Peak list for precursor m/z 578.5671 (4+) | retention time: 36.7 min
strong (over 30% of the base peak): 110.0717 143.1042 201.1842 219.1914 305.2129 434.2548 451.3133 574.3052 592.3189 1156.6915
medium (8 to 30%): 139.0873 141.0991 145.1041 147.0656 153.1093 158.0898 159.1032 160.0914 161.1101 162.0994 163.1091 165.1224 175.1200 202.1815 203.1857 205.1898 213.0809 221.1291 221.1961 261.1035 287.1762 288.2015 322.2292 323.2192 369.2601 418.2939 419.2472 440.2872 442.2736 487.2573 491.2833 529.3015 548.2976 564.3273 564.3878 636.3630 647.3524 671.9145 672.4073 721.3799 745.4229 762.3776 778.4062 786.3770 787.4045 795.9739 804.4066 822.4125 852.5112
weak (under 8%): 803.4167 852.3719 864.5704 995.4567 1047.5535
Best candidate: (itraq8)-EGTETFADHREGILK(itraq8), confident
Modifications: an iTRAQ 8-plex tag on the N-terminus and an iTRAQ 8-plex tag on K15
Formula: C87[13C]14H163N27[15N]2O32
Monoisotopic mass: 2310.2429 Da
Mass error: -1.6 ppm
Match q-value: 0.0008
Fragment assignments: {"110.0717": "imm(H)", "305.2129": "tag ion", "434.2548": "b1+", "451.3133": "y1+", "491.2833": "b2+", "564.3273": "a3+", "574.3052": "prec-NH3++++", "592.3189": "b3+", "636.3630": "y8++", "721.3799": "b4+", "745.4229": "y10++", "804.4066": "b5-H2O+", "822.4125": "b5+", "1156.6915": "y7+"}

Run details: The biological material was derived from Homo sapiens. Peptides were generated by digestion with trypsin. Measured on TripleTOF 5600.